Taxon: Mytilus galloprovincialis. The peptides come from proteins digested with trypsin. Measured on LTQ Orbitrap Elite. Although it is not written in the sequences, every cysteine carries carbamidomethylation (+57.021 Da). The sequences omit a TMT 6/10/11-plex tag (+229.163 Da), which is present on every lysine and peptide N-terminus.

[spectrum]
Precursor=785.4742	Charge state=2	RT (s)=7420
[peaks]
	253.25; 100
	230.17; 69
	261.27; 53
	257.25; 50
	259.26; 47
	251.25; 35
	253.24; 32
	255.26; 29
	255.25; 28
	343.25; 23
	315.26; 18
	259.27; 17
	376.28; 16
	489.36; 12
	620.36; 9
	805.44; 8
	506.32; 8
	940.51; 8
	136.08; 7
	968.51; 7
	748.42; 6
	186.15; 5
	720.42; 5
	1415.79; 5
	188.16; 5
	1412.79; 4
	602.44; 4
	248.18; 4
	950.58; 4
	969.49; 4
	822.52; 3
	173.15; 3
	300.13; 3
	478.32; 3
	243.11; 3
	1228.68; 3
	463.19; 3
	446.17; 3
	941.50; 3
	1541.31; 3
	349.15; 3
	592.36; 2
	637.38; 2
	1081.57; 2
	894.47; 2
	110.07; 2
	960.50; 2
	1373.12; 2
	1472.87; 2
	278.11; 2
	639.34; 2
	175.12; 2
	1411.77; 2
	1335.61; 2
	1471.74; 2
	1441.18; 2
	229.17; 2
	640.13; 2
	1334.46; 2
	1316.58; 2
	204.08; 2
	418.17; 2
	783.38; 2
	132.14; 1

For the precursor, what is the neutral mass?
Using (m/z − 1.00728) × 2, the mass is 1568.934 Da.

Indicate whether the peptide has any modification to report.
Negative.

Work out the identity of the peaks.
y(1)	376.28
y(2)	489.36
y(3)	602.44
y(5)	822.52
y(6)	950.58
b(1)	343.25
b(2)	506.32
b(3)	620.36
b(4)	748.42
b(5)	805.44
b(6)	968.51
b(7)	1081.57
a(1)	315.26
a(2)	478.32
a(3)	592.36
a(6)	940.51
imm. Y	136.08
whole tag	230.17

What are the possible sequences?
LYNQGYILK (99%)

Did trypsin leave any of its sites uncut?
Count: 0.

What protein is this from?
Methionine--tRNA ligase, cytoplasmic (MGAL_10B092259B, A0A8B6CXN7), residues 46 to 54.

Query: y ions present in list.
y1, y2, y3, y5 and y6.